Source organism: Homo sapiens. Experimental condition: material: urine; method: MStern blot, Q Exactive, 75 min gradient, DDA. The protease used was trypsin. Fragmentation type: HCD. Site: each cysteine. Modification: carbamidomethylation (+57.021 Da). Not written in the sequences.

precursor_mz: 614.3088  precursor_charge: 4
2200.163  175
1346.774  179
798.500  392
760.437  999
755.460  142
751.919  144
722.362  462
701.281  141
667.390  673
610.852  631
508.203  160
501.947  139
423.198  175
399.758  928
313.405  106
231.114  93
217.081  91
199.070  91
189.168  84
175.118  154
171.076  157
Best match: ESSTDDSNVWIGLHDPKKNRR
Confidence: strong
PTMs: none; Formula: C103H164N34O36; Monoisotopic mass: 2453.2047 Da; Precursor error: +0.5 ppm; Matched intensity: 70%; Backbone bonds with an ion: 6 of 20; Organism: Homo sapiens; Precursor neutral mass: 2453.206 Da; Order taken from the database: E1-S2, S3-V9, G12-D15, P16-R20
Matched peaks: y1 = 175.12; b2-H2O = 199.07; b2 = 217.08; y6²⁺ = 399.76; internal GLHD = 423.20; y10²⁺ = 610.85; y11²⁺ = 667.39; y12-NH3²⁺ = 751.92; y12²⁺ = 760.44; y6 = 798.50